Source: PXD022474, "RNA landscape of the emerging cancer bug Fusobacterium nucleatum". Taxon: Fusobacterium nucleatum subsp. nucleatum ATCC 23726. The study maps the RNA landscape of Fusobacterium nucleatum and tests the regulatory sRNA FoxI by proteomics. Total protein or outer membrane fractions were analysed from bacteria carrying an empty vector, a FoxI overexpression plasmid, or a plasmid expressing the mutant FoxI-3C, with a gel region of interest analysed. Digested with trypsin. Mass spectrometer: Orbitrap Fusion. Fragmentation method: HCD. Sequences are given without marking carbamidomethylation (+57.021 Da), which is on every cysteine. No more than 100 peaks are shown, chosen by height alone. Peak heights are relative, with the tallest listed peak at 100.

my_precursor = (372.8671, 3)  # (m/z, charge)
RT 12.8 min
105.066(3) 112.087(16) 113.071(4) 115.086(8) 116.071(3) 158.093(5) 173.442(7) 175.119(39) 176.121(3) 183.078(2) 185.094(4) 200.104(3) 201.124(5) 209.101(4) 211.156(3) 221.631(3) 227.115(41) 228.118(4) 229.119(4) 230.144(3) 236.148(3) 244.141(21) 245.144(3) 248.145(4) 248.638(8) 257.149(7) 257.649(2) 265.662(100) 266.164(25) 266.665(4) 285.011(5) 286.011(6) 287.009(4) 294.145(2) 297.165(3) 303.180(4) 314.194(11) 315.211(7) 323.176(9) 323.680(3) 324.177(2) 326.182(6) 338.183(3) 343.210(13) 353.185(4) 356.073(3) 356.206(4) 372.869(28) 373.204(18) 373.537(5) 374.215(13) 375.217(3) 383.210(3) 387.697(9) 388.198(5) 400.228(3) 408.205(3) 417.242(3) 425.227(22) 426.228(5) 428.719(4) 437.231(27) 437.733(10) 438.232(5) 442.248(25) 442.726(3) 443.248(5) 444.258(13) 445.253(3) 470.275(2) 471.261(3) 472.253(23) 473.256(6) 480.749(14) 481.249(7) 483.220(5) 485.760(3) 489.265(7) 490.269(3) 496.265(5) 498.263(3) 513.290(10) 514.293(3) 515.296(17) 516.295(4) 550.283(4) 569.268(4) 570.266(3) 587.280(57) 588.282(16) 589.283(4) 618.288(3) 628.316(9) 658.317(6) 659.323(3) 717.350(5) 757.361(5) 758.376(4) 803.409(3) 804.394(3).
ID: SRVEDAQRR (firm, 99%)
Mass error: -0.1 ppm | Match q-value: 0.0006 | Species: Fusobacterium nucleatum | Neutral mass: 1115.579 Da | Residues the ladder does not order: S1-R2, Q7-R8
Identified fragments:
y4^2+: 265.662
b5: 587.280
b2-NH3: 227.115
y1: 175.119
parent^3+: 372.869
y7^2+: 437.231
y4^2+ iso1: 266.164
b4: 472.253
b2: 244.141
parent^3+ iso1: 373.204
b5 iso1: 588.282
imm(R-NH3): 112.087
a4: 444.258
b3: 343.210
y2-NH3: 314.194
y4-NH3: 513.290
y7^2+ iso1: 437.733
y5^2+: 323.176
y6^2+: 387.697
y5-NH3: 628.316
a3: 315.211
y4-NH3^2+: 257.149
b4 iso1: 473.256
b3-NH3: 326.182
b6: 658.317
parent^3+ iso2: 373.537
y1-NH3: 158.093
y6-NH3: 757.361
internal VE-CO: 201.124
y6^2+ iso1: 388.198
y7^2+ iso2: 438.232
b5-H2O: 569.268
b2-NH3 iso1: 228.118
y4^2+ iso2: 266.665
internal VE: 229.119
y7-NH3^2+: 428.719
b5 iso2: 589.283
internal AQR: 356.206
y3^2+: 230.144
y4-NH3 iso1: 514.293
y5^2+ iso1: 323.680
b6 iso1: 659.323
b5-H2O iso1: 570.266
b2 iso1: 245.144
y3-NH3^2+: 221.631
y1 iso1: 176.121
internal AQ: 200.104
b5^2+: 294.145
y4-NH3^2+ iso1: 257.649